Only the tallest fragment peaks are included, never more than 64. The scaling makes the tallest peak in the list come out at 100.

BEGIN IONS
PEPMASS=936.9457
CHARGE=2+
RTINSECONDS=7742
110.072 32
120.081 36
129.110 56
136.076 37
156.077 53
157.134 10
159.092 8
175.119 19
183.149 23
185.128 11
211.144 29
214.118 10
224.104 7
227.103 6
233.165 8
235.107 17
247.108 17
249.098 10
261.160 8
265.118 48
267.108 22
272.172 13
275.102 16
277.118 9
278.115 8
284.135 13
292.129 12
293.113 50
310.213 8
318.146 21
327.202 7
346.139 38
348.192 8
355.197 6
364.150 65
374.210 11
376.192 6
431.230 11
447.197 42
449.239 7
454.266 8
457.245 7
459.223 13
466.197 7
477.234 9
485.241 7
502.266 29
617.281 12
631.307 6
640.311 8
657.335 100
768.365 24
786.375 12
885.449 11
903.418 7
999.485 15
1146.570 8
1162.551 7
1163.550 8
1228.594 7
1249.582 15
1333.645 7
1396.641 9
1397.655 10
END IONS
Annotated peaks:
- 156.077: y1 +H
- 284.135: y2 +Q
- 447.197: y3 +Y
- 657.335: y5 +PI
- 786.375: y6 +E
- 885.449: y7 +V
- 999.485: y8 +N
- 1162.551: y9 +Y
- 1249.582: y10 +S
- 1396.641: y11 +F
- 293.113: b2 +EY
- 364.150: b3 +A
- 477.234: b4 +L
- 267.108: y2-NH3
- 640.311: y5-NH3
- 768.365: y6-H2O
- 275.102: b2-H2O
- 346.139: b3-H2O
- 459.223: b4-H2O
- 265.118: a2
- 449.239: a4
- 157.134: internal AL-CO
- 183.149: internal PI-CO
- 185.128: internal AL
- 211.144: internal PI
- 214.118: internal NV
- 227.103: internal EP
- 233.165: internal LF-CO
- 235.107: internal YA
- 261.160: internal LF
- 278.115: internal YN
- 292.129: internal YQ
- 348.192: internal YAL
- 502.266: internal PIYQ
- 110.072: Imm-H
- 120.081: Imm-F
- 136.076: Imm-Y
- 1163.550: y9 M+1
- 1397.655: y11 M+1
Rank 1: EYALFSYNVEPIYQH
Assignment confidence: near certain
Alternative assignments: none
PTMs: none
Molecular formula: C89H121N19O26
Calculated mass: 1871.8730 Da
Error: +2.0 ppm
Matched intensity: 76%
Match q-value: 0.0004
From protein: A-type potassium channel modulatory protein DPP6 (DPP6, P42658)
Position in protein: 199-213
Precursor neutral mass: 1871.877 Da
Cleavage: one end was not made by the enzyme
Order taken from the database: E1-Y2, P11-I12

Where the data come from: Source species: Homo sapiens. Conditions of this sample: material: brain tissue, entorhinal cortex; clinical group: Alzheimer's disease (Braak stage III-IV); extract: NAS-d3 chemical acetylation, unenriched peptides (global proteome and acetylome). The proteins were cleaved with trypsin. These are HCD spectra acquired on Q Exactive HF.